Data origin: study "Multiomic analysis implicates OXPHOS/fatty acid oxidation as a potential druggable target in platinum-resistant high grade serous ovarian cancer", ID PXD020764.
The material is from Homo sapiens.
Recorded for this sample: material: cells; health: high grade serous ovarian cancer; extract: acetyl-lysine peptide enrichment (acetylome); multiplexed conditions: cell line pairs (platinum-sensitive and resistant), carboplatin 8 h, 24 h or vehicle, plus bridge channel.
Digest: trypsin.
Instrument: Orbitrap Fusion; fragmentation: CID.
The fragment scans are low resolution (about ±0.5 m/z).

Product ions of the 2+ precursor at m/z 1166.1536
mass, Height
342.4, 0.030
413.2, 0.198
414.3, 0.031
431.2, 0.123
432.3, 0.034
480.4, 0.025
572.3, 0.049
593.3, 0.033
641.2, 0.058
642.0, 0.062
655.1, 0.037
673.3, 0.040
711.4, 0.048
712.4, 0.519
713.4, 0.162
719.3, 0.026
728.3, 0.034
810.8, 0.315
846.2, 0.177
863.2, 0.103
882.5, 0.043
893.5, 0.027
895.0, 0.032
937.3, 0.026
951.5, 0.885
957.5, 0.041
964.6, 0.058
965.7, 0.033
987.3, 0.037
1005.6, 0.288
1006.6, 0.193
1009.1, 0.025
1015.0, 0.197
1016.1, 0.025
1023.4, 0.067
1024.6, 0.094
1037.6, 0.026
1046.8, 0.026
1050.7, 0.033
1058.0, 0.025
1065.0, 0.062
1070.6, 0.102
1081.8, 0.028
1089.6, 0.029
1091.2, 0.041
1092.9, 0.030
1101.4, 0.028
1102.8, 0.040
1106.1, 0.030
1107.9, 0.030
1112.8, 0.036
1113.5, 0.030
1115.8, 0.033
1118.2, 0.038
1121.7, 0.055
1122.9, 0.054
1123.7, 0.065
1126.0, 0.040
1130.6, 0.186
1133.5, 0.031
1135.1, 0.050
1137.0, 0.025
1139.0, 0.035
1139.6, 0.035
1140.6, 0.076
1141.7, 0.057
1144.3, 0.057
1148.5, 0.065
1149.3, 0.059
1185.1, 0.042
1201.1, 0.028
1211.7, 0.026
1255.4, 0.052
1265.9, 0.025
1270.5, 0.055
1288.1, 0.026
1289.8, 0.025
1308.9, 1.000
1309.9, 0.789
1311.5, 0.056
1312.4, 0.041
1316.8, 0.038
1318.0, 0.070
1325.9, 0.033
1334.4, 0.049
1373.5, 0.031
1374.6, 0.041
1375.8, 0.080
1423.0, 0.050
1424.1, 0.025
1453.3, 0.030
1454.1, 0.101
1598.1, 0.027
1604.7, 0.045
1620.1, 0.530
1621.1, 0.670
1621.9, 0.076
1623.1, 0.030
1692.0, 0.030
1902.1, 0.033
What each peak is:
mz,ion
1140.6,y8
1211.7,y9 +A
1308.9,y10 +P
1620.1,y13 +PTI
810.8,y13 2+
846.2,y14 2+ +A
951.5,y16 2+ +PL
431.2,b4
641.2,b6 +PL
712.4,b7 +A
1123.7,y8-NH3
413.2,b4-H2O
1005.6,b10-H2O
882.5,a9
414.3,b4-H2O M+1
432.3,b4 M+1
713.4,b7 M+1
1006.6,b10-H2O M+1
1141.7,y8 M+1
1309.9,y10 M+1
Hits:
#1 [Acetyl]-SETAPLAPTIPAPAEK[Acetyl]TPVK[TMT6plex] 99%
Modified residues: acetylation on the N-terminus, acetylation on K16 and a TMT 6/10/11-plex tag on K20 | Elemental formula: C103[13C]4H176N23[15N]O33 | Calculated mass: 2330.2936 Da | Precursor error: -0.4 ppm | Matched intensity: 56% | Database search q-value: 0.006 | Source protein: Histone H1.3 (H1-3, P16402) | Residues: 2-21 | Organism: Homo sapiens | Observed mass: 2330.293 Da